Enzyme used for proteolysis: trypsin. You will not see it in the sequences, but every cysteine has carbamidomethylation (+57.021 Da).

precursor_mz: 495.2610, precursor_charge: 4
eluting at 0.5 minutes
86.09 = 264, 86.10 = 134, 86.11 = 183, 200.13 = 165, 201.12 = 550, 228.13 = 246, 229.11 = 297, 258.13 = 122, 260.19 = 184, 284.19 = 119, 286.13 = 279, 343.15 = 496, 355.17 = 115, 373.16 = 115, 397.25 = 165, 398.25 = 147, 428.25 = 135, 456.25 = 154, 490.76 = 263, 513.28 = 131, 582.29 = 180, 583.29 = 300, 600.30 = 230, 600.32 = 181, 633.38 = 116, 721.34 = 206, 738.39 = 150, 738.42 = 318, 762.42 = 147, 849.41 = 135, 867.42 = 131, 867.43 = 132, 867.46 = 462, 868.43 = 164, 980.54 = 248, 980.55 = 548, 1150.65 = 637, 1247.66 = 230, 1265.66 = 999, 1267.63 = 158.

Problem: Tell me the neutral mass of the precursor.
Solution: The value is 1977.015 Da, the product of (m/z − 1.00728) and 4.

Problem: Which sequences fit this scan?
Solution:
1. DLNIGSIDGIIEGHFHLK	very high

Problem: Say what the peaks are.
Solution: 260.19 -> y2, 397.25 -> y3, 867.46 -> y7, 980.54 -> y8, 490.76 -> y8^2, 1150.65 -> y10, 1265.66 -> y11, 343.15 -> b3, 456.25 -> b4, 513.28 -> b5, 600.30 -> b6, 1247.66 -> y11-18, 582.29 -> b6-18, 867.42 -> b9-18

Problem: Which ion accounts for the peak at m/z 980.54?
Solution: What appears at m/z 980.54 is y8, namely the last 8 residues (IEGHFHLK), charge 1+.

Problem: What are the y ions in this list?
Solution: y2, y3, y7, y8, y10 and y11.